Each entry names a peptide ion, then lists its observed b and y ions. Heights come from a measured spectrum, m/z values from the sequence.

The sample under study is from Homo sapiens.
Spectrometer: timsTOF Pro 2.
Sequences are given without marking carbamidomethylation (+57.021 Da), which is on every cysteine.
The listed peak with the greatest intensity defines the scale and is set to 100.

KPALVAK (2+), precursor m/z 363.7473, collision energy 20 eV
218.150 22 "y2", 297.192 23 "b3", 317.218 19 "y3", 430.302 17 "y4", 501.340 18 "y5", 509.345 19 "b5", 580.382 16 "b6", 598.392 100 "y6"

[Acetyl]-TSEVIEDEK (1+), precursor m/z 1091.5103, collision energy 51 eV
360.140 50 "b3", 391.182 65 "y3", 459.209 92 "b4", 520.225 70 "y4", 572.293 100 "b5", 633.309 69 "y5", 861.420 52 "y7", 948.452 51 "y8"

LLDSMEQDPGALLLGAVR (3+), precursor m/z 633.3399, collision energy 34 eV
515.330 80 "y5", 741.498 100 "y7", 932.403 80 "b8", 1081.636 36 "y11", 1270.598 72 "b12"

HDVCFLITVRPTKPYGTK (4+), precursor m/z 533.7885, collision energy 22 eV
443.218 100 "b7^2", 512.192 73 "b4", 543.276 52 "b9^2", 573.835 92 "y10^2", 621.327 40 "b10^2", 624.359 73 "y11^2", 659.261 98 "b5", 680.901 88 "y12^2", 737.443 88 "y13^2", 772.345 95 "b6",
784.424 80 "b13^2"

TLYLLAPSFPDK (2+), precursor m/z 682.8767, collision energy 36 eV
359.193 35 "y3", 378.202 56 "b3", 491.286 51 "b4", 506.261 60 "y4", 593.293 46 "y5", 690.346 100 "y6", 761.383 56 "y7", 772.460 60 "b7", 874.467 59 "y8", 987.551 59 "y9",
1150.614 24 "y10"

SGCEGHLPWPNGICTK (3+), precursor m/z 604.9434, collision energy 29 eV
395.200 86 "y7^2", 408.191 38 "y3", 512.719 72 "b9^2", 521.275 72 "y4", 536.766 45 "y9^2", 561.245 47 "b10^2", 578.297 54 "y5", 593.308 39 "y10^2", 628.214 40 "b6", 690.348 37 "y12^2",
692.340 33 "y6", 741.298 44 "b7", 754.869 31 "y13^2", 789.392 100 "y7", 838.351 34 "b8", 863.395 35 "y15^2", 975.472 49 "y8", 1024.431 31 "b9", 1072.524 22 "y9"

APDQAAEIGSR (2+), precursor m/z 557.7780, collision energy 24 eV
319.172 100 "y3", 412.183 84 "b4", 432.257 87 "y4", 483.220 56 "b5", 561.299 56 "y5", 632.336 56 "y6", 683.299 30 "b7", 703.373 55 "y7", 796.384 66 "b8", 831.432 51 "y8",
946.459 57 "y9"

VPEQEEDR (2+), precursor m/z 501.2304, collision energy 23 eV
290.146 16 "y2", 326.171 16 "b3", 419.188 39 "y3", 454.230 13 "b4", 548.231 15 "y4", 583.272 17 "b5", 676.290 100 "y5", 712.315 17 "b6", 827.342 17 "b7"

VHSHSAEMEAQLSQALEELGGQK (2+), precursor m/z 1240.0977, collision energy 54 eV
389.214 56 "y4", 461.226 8 "b4", 619.295 82 "b6", 631.341 100 "y6", 748.337 81 "b7", 760.384 18 "y7", 879.378 75 "b8", 944.505 57 "y9", 1008.420 65 "b9", 1159.595 63 "y11",
1400.738 63 "y13"

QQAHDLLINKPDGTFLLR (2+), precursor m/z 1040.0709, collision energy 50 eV
257.124 54 "b2", 548.355 91 "y4", 580.247 67 "b5", 693.331 56 "b6", 706.425 99 "y6", 806.416 33 "b7", 918.504 48 "y8", 919.500 100 "b8", 1046.599 63 "y9", 1160.642 21 "y10",
1161.637 32 "b10", 1386.810 78 "y12", 1499.894 58 "y13"

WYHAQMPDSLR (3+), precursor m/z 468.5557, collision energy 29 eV
294.161 49 "y5^2", 375.235 37 "y3", 459.229 43 "y8^2", 487.209 49 "b3", 490.262 55 "y4", 527.759 38 "y9^2", 558.246 21 "b4", 587.315 100 "y5", 686.305 53 "b5", 718.355 26 "y6",
817.345 21 "b6", 846.414 25 "y7", 917.451 42 "y8"